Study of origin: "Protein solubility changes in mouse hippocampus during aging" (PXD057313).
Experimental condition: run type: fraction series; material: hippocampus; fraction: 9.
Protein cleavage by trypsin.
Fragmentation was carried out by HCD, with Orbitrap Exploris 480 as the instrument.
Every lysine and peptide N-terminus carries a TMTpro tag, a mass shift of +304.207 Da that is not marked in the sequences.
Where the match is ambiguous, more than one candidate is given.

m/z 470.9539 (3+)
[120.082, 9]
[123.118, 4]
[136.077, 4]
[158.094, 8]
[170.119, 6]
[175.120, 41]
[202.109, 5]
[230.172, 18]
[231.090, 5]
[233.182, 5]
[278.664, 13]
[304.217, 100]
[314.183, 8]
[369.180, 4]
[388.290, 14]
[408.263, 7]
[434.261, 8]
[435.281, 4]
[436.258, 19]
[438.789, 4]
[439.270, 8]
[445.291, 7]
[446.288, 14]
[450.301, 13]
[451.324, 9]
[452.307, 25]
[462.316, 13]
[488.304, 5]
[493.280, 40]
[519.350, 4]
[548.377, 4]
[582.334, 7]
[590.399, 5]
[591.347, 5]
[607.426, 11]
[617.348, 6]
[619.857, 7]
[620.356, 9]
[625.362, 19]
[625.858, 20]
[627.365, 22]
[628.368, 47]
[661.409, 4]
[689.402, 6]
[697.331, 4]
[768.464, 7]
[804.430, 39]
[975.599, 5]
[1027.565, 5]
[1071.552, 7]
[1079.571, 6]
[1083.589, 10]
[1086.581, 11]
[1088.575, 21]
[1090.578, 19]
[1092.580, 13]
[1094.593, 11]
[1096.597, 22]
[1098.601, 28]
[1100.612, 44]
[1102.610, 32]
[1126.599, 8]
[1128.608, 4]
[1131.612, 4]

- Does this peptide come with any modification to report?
  No.

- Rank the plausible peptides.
  1) MGPVDKR - 0.95

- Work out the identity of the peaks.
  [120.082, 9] n/a
[123.118, 4] n/a
[136.077, 4] n/a
[158.094, 8] y1-NH3
[170.119, 6] n/a
[175.120, 41] y1
[202.109, 5] n/a
[230.172, 18] n/a
[231.090, 5] n/a
[233.182, 5] n/a
[278.664, 13] n/a
[304.217, 100] y2++
[314.183, 8] n/a
[369.180, 4] internal-GPVD
[388.290, 14] n/a
[408.263, 7] a1
[434.261, 8] n/a
[435.281, 4] n/a
[436.258, 19] b1
[438.789, 4] n/a
[439.270, 8] n/a
[445.291, 7] n/a
[446.288, 14] n/a
[450.301, 13] n/a
[451.324, 9] n/a
[452.307, 25] n/a
[462.316, 13] n/a
[488.304, 5] y6++
[493.280, 40] b2
[519.350, 4] n/a
[548.377, 4] n/a
[582.334, 7] n/a
[590.399, 5] y2-NH3
[591.347, 5] n/a
[607.426, 11] y2
[617.348, 6] n/a
[619.857, 7] n/a
[620.356, 9] n/a
[625.362, 19] n/a
[625.858, 20] n/a
[627.365, 22] n/a
[628.368, 47] n/a
[661.409, 4] a4
[689.402, 6] b4
[697.331, 4] n/a
[768.464, 7] n/a
[804.430, 39] b5
[975.599, 5] y6
[1027.565, 5] n/a
[1071.552, 7] n/a
[1079.571, 6] n/a
[1083.589, 10] n/a
[1086.581, 11] n/a
[1088.575, 21] n/a
[1090.578, 19] n/a
[1092.580, 13] n/a
[1094.593, 11] n/a
[1096.597, 22] n/a
[1098.601, 28] n/a
[1100.612, 44] n/a
[1102.610, 32] n/a
[1126.599, 8] n/a
[1128.608, 4] n/a
[1131.612, 4] n/a

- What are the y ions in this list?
  y1, y2 and y6.

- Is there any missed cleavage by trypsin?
  The peptide has 1, after K6.

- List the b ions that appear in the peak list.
  b1, b2, b4 and b5.

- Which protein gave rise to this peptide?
  3-phosphoinositide-dependent protein kinase 1 (Pdpk1, Q9Z2A0), residues 463 to 469 (not unique: other genes encoding it, 1).